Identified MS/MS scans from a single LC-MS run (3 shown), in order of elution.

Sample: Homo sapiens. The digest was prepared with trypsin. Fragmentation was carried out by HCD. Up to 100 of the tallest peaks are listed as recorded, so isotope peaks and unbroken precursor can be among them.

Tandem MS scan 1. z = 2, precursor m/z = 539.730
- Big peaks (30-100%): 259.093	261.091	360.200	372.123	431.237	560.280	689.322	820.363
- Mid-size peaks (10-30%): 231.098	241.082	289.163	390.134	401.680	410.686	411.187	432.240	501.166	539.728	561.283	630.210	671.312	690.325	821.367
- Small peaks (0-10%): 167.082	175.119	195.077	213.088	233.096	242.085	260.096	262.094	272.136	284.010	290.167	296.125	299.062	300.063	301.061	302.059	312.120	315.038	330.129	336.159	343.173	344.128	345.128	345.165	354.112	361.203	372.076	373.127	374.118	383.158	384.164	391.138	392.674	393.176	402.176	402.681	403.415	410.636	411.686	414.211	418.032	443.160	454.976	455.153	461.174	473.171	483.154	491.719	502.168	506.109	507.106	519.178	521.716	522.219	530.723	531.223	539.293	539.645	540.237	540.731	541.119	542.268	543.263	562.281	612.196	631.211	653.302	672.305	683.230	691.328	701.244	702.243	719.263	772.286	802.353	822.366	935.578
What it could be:
* EEMEEAANR - firm, 99%
Molecular formula: C41H67N13O19S
Intensity explained: 89%
Bonds covered: 7 of 8
Source protein: Rho GTPase-activating protein 44 (ARHGAP44, Q17R89)
Residues: 181-189
Observed mass: 1077.445 Da
Order not fixed by the main ion series: none
Labelled peaks:
ion	m/z
y5	560.280
y4	431.237
y6	689.322
y7	820.363
b2	259.093
y3	360.200
b3-H2O	372.123
internal-EM	261.091
y7++	410.686
y2	289.163
y6 M+1	690.325
y7 M+1	821.367
y5 M+1	561.283
b2-H2O	241.082
a2	231.098
b3	390.134
b4-H2O	501.166
y4 M+1	432.240
y6-H2O	671.312
b5-H2O	630.210
precursor++	539.728
y7-H2O++	401.680
y7++ M+1	411.187
y7 M+2	822.366
b6-H2O	701.244
y1	175.119
y3 M+1	361.203
b3-H2O M+1	373.127
y7-NH3++	402.176
y5-H2O	542.268
y6 M+2	691.328
b5-H2O M+1	631.211
y7++ M+2	411.686
y6-H2O++	336.159
y4-NH3	414.211
b4-H2O M+1	502.168
b2 M+1	260.096
internal-EM M+1	262.094
internal-EM-CO	233.096
b3 M+1	391.138
precursor-H2O++ M+1	531.223
internal-EEA	330.129
precursor-H2O++	530.723
y6++	345.165
y7-NH3++ M+1	402.681
b6-H2O M+1	702.243
b2-H2O M+1	242.085
internal-MEEA	461.174
b7-H2O	772.286
y2-NH3	272.136
y2 M+1	290.167
b6	719.263
y7-H2O	802.353
y3-NH3	343.173
b4	519.178
internal-EEA-H2O	312.120

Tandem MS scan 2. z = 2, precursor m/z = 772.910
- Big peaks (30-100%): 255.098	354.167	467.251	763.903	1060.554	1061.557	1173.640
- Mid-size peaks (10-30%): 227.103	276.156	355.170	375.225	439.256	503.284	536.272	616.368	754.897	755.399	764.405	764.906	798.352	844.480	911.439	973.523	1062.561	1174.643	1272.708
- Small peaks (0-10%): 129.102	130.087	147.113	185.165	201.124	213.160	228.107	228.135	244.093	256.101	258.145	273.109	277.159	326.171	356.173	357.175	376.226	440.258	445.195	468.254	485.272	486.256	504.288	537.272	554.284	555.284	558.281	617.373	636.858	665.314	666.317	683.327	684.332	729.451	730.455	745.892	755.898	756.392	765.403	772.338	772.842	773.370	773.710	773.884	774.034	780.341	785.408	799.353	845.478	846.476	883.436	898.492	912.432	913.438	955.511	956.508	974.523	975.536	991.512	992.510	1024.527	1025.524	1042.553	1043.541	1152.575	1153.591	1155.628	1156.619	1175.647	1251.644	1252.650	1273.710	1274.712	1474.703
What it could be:
* (ac)-TEVLSEDLLQVEK - firm, 99%
Molecular formula: C67H113N15O26
Intensity explained: 86%
Bonds covered: 11 of 12
Source protein: Rho GTPase-activating protein 44 (ARHGAP44, Q17R89)
Residues: 22-34
Observed mass: 1543.805 Da
Order not fixed by the main ion series: T1-E2
Labelled peaks:
ion	m/z
b3-H2O	354.167
y9	1060.554
b2-H2O	255.098
y10	1173.640
precursor-H2O++	763.903
y9 M+1	1061.557
b4-H2O	467.251
y10 M+1	1174.643
y8	973.523
precursor-H2O++ M+1	764.405
y4	503.284
y7	844.480
y11	1272.708
b3-H2O M+1	355.170
b7-H2O	798.352
y3	375.225
precursor-H2O++ M+2	764.906
b8-H2O	911.439
y2	276.156
y9 M+2	1062.561
y5	616.368
b9-H2O	1024.527
y10 M+2	1175.647
y8 M+1	974.523
y7 M+1	845.478
y11 M+1	1273.710
y6	729.451
b4-H2O M+1	468.254
y1	147.113
b2-H2O M+1	256.101
b5-H2O	554.284
b7-H2O M+1	799.353
y9-H2O	1042.553
b9-H2O M+1	1025.524
b11-H2O	1251.644
y2-H2O	258.145
y4-NH3	486.256
y4 M+1	504.288
y11 M+2	1274.712
y6 M+1	730.455
y5 M+1	617.373
y4-H2O	485.272
y10-H2O	1155.628
b6-H2O	683.327
b11-H2O M+1	1252.650
b10-H2O	1152.575
y3 M+1	376.226
precursor-H2O++ M+3	765.403
b2	273.109
y1-NH3	130.087
b5-H2O M+1	555.284
y7 M+2	846.476
y1-H2O	129.102
internal-QVE	357.175
y11++	636.858
y8-H2O	955.511
internal-VL	213.160
internal-LS	201.124
internal-LSED	445.195
y2 M+1	277.159
b3-H2O M+2	356.173
y8-H2O M+1	956.508
internal-VL-CO	185.165
internal-QV	228.135
b6-H2O M+1	684.332

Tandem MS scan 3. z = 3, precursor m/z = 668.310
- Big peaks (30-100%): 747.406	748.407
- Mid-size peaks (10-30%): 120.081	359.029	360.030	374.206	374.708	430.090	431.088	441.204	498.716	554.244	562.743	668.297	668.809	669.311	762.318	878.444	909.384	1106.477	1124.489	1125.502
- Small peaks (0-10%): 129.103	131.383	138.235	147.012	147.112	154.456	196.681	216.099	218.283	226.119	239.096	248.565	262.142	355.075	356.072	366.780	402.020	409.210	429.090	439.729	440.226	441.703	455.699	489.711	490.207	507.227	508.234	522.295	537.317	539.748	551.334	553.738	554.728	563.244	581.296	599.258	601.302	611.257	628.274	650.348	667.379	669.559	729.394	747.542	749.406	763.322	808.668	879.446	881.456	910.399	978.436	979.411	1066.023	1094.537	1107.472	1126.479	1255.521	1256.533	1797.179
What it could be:
* DQAHFYFSQMPQIFDK with an M+1 precursor - good, 90%
Molecular formula: C93H128N22O26S
Intensity explained: 65%
Bonds covered: 11 of 15
Source protein: Cdc42-interacting protein 4 (TRIP10, Q15642)
Residues: 200-215
Observed mass: 2001.908 Da (M+1 peak)
Order not fixed by the main ion series: D1-F5
Labelled peaks:
ion	m/z
y6	747.406
y6 M+1	748.407
y6++	374.206
b9	1124.489
y7	878.444
b6	762.318
b7	909.384
b9 M+1	1125.502
y6++ M+1	374.708
immonium F	120.081
b9++	562.743
b9-H2O	1106.477
b8++	498.716
b9-H2O++ M+1	554.244
y7 M+1	879.446
b9-H2O++	553.738
y6 M+2	749.406
b10 M+1	1256.533
internal-PQ	226.119
b9-H2O M+1	1107.472
b6 M+1	763.322
b9++ M+1	563.244
b8-NH3++	490.207
b10	1255.521
b8-NH3	979.411
y7++	439.729
a2	216.099
b10++	628.274
internal-PQIFD	601.302
y3	409.210
b5	599.258
y4	522.295
y5	650.348
b8-H2O++	489.711
y6-H2O	729.394
y2	262.142
y1	147.112
y1-H2O	129.103